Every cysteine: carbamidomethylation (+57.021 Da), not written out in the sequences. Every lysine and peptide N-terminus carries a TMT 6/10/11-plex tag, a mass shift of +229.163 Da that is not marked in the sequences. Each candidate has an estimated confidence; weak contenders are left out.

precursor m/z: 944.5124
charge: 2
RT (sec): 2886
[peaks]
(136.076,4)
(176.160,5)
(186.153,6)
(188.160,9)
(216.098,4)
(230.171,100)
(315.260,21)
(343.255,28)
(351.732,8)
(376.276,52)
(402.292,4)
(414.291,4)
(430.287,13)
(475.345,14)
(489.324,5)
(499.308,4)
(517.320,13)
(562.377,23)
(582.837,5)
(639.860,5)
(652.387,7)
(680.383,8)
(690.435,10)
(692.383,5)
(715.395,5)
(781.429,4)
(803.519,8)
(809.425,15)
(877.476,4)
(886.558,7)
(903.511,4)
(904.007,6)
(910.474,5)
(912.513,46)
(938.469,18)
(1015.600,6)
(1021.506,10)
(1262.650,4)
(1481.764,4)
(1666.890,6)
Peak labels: 230.171 (tag ion); 376.276 (y1); 912.513 (precursor-CH4SO^2+); 343.255 (b1); 562.377 (y3); 315.260 (a1); 938.469 (b6); 809.425 (b5); 475.345 (y2); 430.287 (b2); 517.320 (b3); 1021.506 (b7-CH4SO); 690.435 (y4); 803.519 (y5); 680.383 (b4); 652.387 (a4); 886.558 (y6-CH4SO); 1015.600 (y7-CH4SO); 489.324 (a3); 910.474 (a6); 781.429 (a5); 1262.650 (b9-CH4SO); 1481.764 (y11-CH4SO); 136.076 (imm. Y); 499.308 (b3-H2O); 216.098 (internal-QS); 402.292 (a2)
Top hit: LSSYEEM[Oxidation]LQSVK (near certain)
Formula: C77[13C]8H140N16[15N]2O27S
Calculated mass: 1887.0065 Da
Error: +2.0 ppm
Intensity explained: 86%
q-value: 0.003
Protein: Exocyst complex component 1 (Exoc1, Q8R3S6)
Location: 235-246
Protein's organism: Mus musculus
Observed mass: 1887.010 Da

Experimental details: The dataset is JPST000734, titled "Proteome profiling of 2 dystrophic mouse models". Derived from Mus musculus. Conditions of this sample: strain: C57BL/6 background; material: tibialis anterior muscle; health: mixed: healthy and Duchenne muscular dystrophy models; time: 16 weeks of age; multiplexed genotypes: wild type, mdx, mdx52 (3 mice each); fraction: IEF fraction 51. Digestion was done with trypsin. Spectra were recorded on Q Exactive using HCD fragmentation.